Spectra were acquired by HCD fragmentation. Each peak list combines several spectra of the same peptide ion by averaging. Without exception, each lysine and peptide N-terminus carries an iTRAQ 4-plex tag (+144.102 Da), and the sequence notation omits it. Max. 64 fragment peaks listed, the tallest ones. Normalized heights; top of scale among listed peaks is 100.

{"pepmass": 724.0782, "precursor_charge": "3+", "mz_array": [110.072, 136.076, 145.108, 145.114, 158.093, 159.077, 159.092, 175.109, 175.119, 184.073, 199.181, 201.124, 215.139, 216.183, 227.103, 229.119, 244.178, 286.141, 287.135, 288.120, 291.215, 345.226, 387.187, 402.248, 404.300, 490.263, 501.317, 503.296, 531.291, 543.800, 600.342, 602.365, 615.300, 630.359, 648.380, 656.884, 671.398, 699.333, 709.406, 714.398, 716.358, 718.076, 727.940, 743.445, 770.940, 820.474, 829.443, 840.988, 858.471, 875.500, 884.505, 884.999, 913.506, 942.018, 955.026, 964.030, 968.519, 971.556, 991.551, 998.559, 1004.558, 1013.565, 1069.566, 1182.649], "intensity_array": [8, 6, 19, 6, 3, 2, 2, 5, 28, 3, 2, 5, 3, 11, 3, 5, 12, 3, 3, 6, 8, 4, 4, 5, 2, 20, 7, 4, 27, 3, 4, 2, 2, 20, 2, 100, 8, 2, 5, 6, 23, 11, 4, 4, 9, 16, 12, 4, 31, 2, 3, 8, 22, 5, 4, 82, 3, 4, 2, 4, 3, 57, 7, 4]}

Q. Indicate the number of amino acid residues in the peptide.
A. Peptide length = 18 residues.

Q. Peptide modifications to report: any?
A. No, none to report.

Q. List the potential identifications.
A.
1. VTGEVLDILTRLPESVER (prob. 0.99)

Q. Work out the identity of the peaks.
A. 175.12 -> y1, 490.26 -> y4, 716.36 -> y6, 829.44 -> y7, 543.80 -> y9^2, 600.34 -> y10^2, 656.88 -> y11^2, 714.40 -> y12^2, 770.94 -> y13^2, 820.47 -> y14^2, 885.00 -> y15^2, 913.51 -> y16^2, 964.03 -> y17^2, 244.18 -> b1, 345.23 -> b2, 402.25 -> b3, 531.29 -> b4, 630.36 -> b5, 743.45 -> b6, 858.47 -> b7, 971.56 -> b8, 671.40 -> b11^2, 727.94 -> b12^2, 840.99 -> b14^2, 884.51 -> b15^2, 998.56 -> b17^2, 158.09 -> y1-NH3, 287.14 -> y2-NH3, 699.33 -> y6-NH3, 968.52 -> y8-NH3, 1069.57 -> y9-NH3, 1182.65 -> y10-NH3, 955.03 -> y17-H2O^2, 875.50 -> b15-H2O^2, 216.18 -> a1, 503.30 -> a4, 602.37 -> a5, 718.08 -> prec-H2O^3, 159.08 -> internal TG, 201.12 -> internal EV-CO, 215.14 -> internal LT, 227.10 -> internal PE, 229.12 -> internal EV, 286.14 -> internal GEV, 288.12 -> internal TGE, 387.19 -> internal TGEV, 145.11 -> intact tag

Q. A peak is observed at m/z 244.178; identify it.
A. The peak at m/z 244.178 belongs to b1, i.e. the first residue (V), charge 1+.

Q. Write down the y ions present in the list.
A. y1, y4, y6, y7, y9, y10, y11, y12, y13, y14, y15, y16 and y17.

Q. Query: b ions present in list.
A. b1, b2, b3, b4, b5, b6, b7, b8, b11, b12, b14, b15 and b17.